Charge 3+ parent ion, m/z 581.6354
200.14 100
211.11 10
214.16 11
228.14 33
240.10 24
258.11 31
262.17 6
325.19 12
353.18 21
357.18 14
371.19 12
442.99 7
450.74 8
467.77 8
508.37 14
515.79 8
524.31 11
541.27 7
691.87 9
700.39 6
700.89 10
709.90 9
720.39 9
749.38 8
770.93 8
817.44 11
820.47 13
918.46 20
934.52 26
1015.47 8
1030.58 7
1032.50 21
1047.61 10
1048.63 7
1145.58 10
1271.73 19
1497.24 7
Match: NLEQILNGGES[+79.9663]PK[+4.0251]QK[+4.0251] (90%)
Modified residues: phosphorylation on S11, a SILAC label on K13 and a SILAC label on K15 | Elemental formula: C70H112[2H]8N21O28P | Calculated mass: 1741.8851 Da | Matched intensity: 72% | Bond coverage: 6 of 14 | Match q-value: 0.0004 | Source protein: Striatin-3 (STRN3, Q13033) | Organism: Homo sapiens
Peak annotations: 508.37 y4, 918.46 y8, 1032.50 y9, 1145.58 y10, 228.14 b2, 357.18 b3, 262.17 y2-NH3, 820.47 y8-H3PO4, 934.52 y9-H3PO4, 1015.47 y9-NH3, 467.77 y9-H3PO4++, 1047.61 y10-H3PO4, 524.31 y10-H3PO4++, 749.38 y13-H2O++, 211.11 b2-NH3, 200.14 a2, 240.10 int. EQ-H2O, 258.11 int. EQ, 353.18 int. LEQ-H2O, 371.19 int. LEQ

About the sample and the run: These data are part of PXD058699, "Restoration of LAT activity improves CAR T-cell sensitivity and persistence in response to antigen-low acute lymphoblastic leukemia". Origin (species): Homo sapiens. Digestion: trypsin. The instrument used was Q Exactive HF-X. The peak lists were processed by MaxQuant, which moves fragments of known charge to their 1+ m/z.